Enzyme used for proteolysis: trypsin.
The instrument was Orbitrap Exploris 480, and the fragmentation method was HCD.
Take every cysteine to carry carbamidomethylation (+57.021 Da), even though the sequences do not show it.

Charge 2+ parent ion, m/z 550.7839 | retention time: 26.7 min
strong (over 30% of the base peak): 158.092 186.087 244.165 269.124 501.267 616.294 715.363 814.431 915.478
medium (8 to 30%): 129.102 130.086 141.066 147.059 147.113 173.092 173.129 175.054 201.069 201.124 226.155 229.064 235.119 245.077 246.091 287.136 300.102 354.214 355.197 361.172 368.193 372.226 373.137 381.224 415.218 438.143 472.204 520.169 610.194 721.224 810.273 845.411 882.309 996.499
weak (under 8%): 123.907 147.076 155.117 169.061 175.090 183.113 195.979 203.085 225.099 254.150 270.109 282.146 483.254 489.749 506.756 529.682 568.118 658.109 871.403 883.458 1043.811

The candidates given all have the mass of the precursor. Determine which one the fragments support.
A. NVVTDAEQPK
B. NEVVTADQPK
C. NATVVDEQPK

Candidate C: NATVVDEQPK. Tally of matched b and y ions: 4 for A, 3 for B and 10 for C.

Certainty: confident
Fragment ions: 158.09 -> a2, 715.36 -> y6, 244.17 -> y2, 915.48 -> y8, 186.09 -> b2, 814.43 -> y7, 269.12 -> b3-H2O, 616.29 -> y5, 501.27 -> y4, 147.11 -> y1, 129.10 -> y1-H2O, 173.13 -> int TV-CO, 201.12 -> int TV, 287.14 -> b3, 472.20 -> int VDEQ, 368.19 -> b4-H2O, 173.09 -> int AT, 245.08 -> int DE, 226.16 -> y2-H2O, 130.09 -> y1-NH3, 373.14 -> int DEQ, 415.22 -> int TVVD, 372.23 -> y3, 354.21 -> y3-H2O, 355.20 -> y3-NH3, 169.06 -> b2-NH3, 270.11 -> b3-NH3, 183.11 -> int TV-H2O, 483.25 -> y4-H2O